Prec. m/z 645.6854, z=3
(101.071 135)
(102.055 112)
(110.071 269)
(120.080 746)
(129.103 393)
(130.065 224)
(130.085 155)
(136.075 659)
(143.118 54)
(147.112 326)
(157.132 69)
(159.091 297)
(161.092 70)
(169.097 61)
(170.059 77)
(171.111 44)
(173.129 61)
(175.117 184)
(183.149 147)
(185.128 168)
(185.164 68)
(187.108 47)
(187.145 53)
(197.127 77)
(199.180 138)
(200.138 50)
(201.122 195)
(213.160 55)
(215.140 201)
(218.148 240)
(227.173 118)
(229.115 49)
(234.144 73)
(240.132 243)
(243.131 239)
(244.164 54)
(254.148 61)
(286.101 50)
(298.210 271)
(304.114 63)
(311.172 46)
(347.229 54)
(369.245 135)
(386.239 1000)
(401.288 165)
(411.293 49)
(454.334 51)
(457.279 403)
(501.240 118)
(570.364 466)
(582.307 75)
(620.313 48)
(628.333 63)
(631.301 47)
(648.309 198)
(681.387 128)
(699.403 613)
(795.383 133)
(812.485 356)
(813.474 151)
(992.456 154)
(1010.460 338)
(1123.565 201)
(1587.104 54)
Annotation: 147.112 y1 +K, 218.148 y2 +A, 386.239 y4 +PA, 457.279 y5 +A, 570.364 y6 +I, 699.403 y7 +E, 812.485 y8 +L, 501.240 b4, 648.309 b5 +F, 795.383 b6 +F, 1010.460 b8 +SQ, 1123.565 b9 +I, 129.103 y1-18, 130.085 y1-17, 200.138 y2-18, 201.122 y2-17, 681.387 y7-18, 992.456 b8-18, 620.313 a5, 157.132 internal-IA-28, 169.097 internal-AP, 185.128 internal-IA, 199.180 internal-IL-28, 215.140 internal-LE-28, 227.173 internal-IL, 240.132 internal-APA, 243.131 internal-LE, 311.172 internal-APAA, 101.071 immonium Q, 102.055 immonium E, 110.071 immonium H, 120.080 immonium F, 136.075 immonium Y
Matches:
#1 YSLHFFSQILEIAPAAK 99%
Elemental formula: C93H139N21O24; Theoretical neutral mass: 1934.0302 Da; Intensity explained: 75%; Backbone bonds with an ion: 11 of 16; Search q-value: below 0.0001; Residues the ladder does not order: Y1-H4, S7-Q8, P14-A15

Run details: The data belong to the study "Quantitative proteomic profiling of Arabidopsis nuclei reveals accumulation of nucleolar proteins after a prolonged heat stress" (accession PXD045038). The origin of the sample is Arabidopsis thaliana. The digestion used trypsin. Tandem mass spectra were obtained on Q Exactive Plus.